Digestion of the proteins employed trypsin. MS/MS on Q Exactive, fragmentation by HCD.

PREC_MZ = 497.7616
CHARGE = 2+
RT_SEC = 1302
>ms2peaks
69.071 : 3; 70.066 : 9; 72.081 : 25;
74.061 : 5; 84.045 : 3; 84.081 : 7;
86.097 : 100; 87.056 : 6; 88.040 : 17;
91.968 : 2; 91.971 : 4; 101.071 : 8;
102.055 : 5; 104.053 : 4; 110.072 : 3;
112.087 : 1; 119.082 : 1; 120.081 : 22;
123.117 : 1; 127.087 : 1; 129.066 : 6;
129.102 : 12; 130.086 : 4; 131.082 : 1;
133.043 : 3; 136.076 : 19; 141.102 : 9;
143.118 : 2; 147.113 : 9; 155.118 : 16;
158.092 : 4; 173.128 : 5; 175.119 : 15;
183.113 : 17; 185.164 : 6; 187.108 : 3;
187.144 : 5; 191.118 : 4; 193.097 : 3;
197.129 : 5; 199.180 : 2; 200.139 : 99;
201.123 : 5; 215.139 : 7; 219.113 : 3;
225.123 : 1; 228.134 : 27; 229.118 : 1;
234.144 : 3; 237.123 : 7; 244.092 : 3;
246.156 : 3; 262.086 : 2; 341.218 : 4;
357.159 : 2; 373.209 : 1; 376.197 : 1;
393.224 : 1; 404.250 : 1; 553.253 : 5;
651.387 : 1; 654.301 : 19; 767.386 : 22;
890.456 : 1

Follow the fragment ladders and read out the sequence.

Taking the precursor at m/z 497.7616 with its charge of 2+, we get a neutral mass of 993.509 Da.

Beginning at water plus a proton (19.018), read the y ions from the C-terminus:
y1 175.119: +156.101 = R
y2 246.156: +71.037 = A
y3 393.224: +147.068 = F
y4 553.253: +160.029 = C(+57.02)
y5 654.301: +101.048 = T
y6 767.386: +113.085 = L/I
MH+ minus the last y ion: 227.13 = a gap that may be A + R, or L/I + N, or Q + V (this step gives no order)

The b series is read from the N-terminus and starts from a proton (1.007):
b2 228.134: +227.127 = a gap that may be A + R, or L/I + N, or Q + V (this step gives no order)
b3 341.218: +113.084 = L/I

What the steps support is [227.127 Da]LTC[Carbamidomethyl]FAR; they leave the rest open. L is written for L/I.

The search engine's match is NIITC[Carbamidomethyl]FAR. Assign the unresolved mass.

227.127 = NI (calculated 227.127)
Total: 993.507 Da calculated, 993.509 Da from the precursor.

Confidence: near certain
Fragment assignments:
74.061 → imm. T
86.097 → imm. L/I
87.056 → a1
112.087 → imm. R-17
120.081 → imm. F
133.043 → imm. C(cam)
158.092 → y1-17
175.119 → y1
187.144 → internal IT-28
191.118 → internal FA-28
197.129 → internal IT-18
200.139 → a2
215.139 → internal IT
219.113 → internal FA
228.134 → b2
246.156 → y2
262.086 → internal TC[Carbamidomethyl]
341.218 → b3
376.197 → y3-17
393.224 → y3
553.253 → y4
654.301 → y5
767.386 → y6